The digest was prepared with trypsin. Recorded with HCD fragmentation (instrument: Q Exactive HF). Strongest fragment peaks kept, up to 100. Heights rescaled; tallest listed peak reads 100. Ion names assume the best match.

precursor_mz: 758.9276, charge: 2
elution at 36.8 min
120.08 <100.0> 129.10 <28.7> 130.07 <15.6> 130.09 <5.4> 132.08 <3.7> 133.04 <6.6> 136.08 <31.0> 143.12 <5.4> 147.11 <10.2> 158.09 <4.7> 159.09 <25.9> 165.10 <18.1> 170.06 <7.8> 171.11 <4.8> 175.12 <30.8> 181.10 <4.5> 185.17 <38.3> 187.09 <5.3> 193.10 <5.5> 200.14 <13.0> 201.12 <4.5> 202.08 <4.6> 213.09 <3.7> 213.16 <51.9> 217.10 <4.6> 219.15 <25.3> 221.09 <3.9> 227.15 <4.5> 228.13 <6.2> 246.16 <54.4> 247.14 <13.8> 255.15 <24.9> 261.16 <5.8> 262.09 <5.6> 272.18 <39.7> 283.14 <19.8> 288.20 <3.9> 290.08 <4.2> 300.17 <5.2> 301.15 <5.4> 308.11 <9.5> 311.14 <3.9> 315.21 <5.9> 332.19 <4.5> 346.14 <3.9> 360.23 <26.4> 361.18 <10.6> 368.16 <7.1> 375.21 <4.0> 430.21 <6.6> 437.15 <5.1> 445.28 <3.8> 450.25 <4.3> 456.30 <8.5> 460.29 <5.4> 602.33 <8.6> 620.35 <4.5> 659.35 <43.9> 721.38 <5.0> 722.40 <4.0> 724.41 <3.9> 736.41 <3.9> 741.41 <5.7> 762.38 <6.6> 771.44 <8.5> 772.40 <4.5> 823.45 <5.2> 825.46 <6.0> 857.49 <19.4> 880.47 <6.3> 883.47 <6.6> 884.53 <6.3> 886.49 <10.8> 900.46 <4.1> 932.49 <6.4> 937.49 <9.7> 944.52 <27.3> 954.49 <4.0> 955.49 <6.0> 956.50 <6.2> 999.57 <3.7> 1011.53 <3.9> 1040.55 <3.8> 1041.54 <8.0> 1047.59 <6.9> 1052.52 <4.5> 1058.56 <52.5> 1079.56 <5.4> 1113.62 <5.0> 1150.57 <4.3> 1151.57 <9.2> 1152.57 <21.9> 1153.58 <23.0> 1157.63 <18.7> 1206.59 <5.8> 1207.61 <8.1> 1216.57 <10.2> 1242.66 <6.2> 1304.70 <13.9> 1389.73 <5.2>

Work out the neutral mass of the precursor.
1515.841 Da, the result of (m/z minus 1.00728) times 2.

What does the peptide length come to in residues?
Length: 15 residues.

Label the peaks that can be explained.
175.12: y1 +R
246.16: y2 +A
361.18: y3 +D
602.33: y6 +GAI
659.35: y7 +G
857.49: y9 +VV
944.52: y10 +S
1058.56: y11 +N
1157.63: y12 +V
1304.70: y13 +F
213.16: b2 +LV
360.23: b3 +F
158.09: y1-NH3
1040.55: y11-H2O
1041.54: y11-NH3
185.17: a2
202.08: internal-NS
301.15: internal-VNS
120.08: imm(F)

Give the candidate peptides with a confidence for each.
LVFVNSVVGGAIDAR
Certainty: 99%